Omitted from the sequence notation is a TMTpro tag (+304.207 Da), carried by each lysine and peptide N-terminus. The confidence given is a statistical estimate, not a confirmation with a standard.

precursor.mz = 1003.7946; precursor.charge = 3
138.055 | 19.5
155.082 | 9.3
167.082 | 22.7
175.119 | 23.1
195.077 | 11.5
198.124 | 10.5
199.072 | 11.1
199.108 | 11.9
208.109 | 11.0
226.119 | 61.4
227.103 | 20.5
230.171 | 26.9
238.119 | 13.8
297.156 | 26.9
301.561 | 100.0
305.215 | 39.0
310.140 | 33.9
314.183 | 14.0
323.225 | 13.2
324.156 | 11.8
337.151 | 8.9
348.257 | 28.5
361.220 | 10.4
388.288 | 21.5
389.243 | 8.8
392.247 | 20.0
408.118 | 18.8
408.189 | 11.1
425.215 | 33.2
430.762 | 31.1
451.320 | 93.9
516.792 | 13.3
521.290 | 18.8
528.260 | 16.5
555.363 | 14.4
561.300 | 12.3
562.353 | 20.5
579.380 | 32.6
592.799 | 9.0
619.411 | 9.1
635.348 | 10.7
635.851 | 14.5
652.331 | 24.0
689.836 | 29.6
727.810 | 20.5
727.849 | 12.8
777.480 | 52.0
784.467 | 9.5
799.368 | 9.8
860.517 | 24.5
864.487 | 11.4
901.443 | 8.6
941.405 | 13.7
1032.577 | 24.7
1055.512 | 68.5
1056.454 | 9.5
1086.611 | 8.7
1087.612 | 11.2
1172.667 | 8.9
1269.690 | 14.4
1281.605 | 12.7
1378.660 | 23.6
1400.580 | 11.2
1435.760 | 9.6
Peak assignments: 1055.512 [y11]; 305.215 [cleaved tag]; 689.836 [y14 2+]; 1032.577 [b8]; 1378.660 [y14]; 175.119 [y1]; 528.260 [y11 2+]; 635.851 [b11-H3PO4 2+ 13C]; 1269.690 [b11-H3PO4]; 516.792 [b8 2+]; 1281.605 [y13]; 561.300 [y5]; 324.156 [internal PPE]; 864.487 [b6]; 635.348 [b11-H3PO4 2+]; 361.220 [y3]; 901.443 [y9]
Matches:
  RSSGTAPAPAS[Phospho]PS[Phospho]PPEPGPGGEAESVR: 0.90
Theoretical neutral mass: 3008.3603 Da; Error: +0.6 ppm; Share of listed intensity explained: 25%; Bonds covered: 9 of 26; Protein match: Spastin (Spast, Q9QYY8); Position in protein: 89-115; Neutral mass: 3008.362 Da

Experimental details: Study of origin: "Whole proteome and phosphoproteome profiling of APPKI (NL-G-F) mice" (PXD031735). Sample from Mus musculus. Sample conditions: material: brain. The digestion used trypsin. Fragmentation by HCD; spectra measured on Q Exactive HF.